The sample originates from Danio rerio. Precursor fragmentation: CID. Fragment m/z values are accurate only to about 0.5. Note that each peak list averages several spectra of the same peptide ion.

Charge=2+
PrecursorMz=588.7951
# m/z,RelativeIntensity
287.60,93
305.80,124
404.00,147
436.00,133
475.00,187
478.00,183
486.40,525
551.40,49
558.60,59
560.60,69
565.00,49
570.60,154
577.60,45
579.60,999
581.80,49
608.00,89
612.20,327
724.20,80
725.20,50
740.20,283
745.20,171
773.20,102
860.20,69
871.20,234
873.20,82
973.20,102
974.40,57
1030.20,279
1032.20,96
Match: GFTMQHASGIK
Match probability: 0.99
Competing matches: n/a
Molecular formula: C51H81N15O15S
Calculated monoisotopic mass: 1175.5757 Da
Residues the ladder does not order: G9-I10
Peaks accounted for:
* 305.80 = b(3)
* 404.00 = y(4)
* 436.00 = y(8)^2
* 475.00 = y(5)
* 486.40 = y(9)^2
* 560.60 = y(10)^2
* 565.00 = b(5)
* 579.60 = precursor-H2O^2
* 612.20 = y(6)
* 740.20 = y(7)
* 745.20 = a(7)
* 773.20 = b(7)
* 860.20 = b(8)
* 871.20 = y(8)
* 1030.20 = b(10)